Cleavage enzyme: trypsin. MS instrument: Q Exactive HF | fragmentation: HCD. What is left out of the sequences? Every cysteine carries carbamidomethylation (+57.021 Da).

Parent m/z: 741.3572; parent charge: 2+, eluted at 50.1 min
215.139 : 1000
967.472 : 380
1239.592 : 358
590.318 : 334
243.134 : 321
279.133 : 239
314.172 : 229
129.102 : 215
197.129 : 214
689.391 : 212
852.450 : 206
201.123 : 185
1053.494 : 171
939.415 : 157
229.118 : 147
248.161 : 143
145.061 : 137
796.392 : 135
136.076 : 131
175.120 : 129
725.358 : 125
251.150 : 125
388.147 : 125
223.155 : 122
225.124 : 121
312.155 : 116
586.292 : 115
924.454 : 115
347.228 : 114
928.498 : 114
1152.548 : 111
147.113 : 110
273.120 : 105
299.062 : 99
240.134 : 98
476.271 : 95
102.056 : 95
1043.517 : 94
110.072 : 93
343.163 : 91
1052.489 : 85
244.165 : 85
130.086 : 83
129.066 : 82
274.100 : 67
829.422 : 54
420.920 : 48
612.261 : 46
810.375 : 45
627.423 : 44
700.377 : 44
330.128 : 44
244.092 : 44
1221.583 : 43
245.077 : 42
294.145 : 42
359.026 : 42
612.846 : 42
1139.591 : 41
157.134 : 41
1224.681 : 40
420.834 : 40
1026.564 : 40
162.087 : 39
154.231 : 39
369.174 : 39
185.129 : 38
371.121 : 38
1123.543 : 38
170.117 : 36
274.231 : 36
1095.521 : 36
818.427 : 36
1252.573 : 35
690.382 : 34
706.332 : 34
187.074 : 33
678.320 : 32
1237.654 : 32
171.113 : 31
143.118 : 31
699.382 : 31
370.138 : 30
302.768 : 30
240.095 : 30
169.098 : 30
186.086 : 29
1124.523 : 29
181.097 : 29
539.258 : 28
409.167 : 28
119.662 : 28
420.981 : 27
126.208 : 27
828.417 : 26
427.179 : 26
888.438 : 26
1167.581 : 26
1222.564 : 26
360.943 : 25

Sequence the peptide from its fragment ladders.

The neutral mass is 1480.700 Da for the 2+ precursor at m/z 741.3572.

Beginning at water plus a proton (19.018), read the y ions from the C-terminus:
y1 147.113: +128.095 = K
y2 248.161: +101.048 = T
y3 347.228: +99.067 = V
y4 476.271: +129.043 = E
y5 590.318: +114.047 = N
y6 689.391: +99.073 = V
y7 852.450: +163.059 = Y
y8 967.472: +115.022 = D
y9 1095.521: +128.049 = Q
y10 1152.548: +57.027 = G
y11 1239.592: +87.044 = S
Spacing between the final y ion and MH+: 242.12 = a gap that fits E + L/I, or N + Q (order open)

Result: [gap 242.12]SGQDYVNEVTK, incomplete where a mass is shown.

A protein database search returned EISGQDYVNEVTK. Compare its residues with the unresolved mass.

- EI: calculated 242.127, observed 242.12
The peptide's calculated mass is 1480.705 Da.

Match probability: 0.99
Annotation: 215.139 is a2; 967.472 is y8; 1239.592 is y11; 590.318 is y5; 243.134 is b2; 129.102 is y1-H2O; 689.391 is y6; 852.450 is y7; 201.123 is int(IS); 229.118 is int(EV); 248.161 is y2; 145.061 is int(SG); 136.076 is immonium Y; 388.147 is int(SGQD); 225.124 is b2-H2O; 312.155 is b3-H2O; 347.228 is y3; 1152.548 is y10; 147.113 is y1; 273.120 is int(SGQ); 476.271 is y4; 102.056 is a1; 343.163 is int(VNE); 130.086 is y1-NH3; 612.261 is b6-H2O; 244.092 is int(QD); 1221.583 is y11-H2O; 369.174 is b4-H2O; 1095.521 is y9; 186.086 is int(GQ); 539.258 is y9-H2O^2; 1222.564 is y11-NH3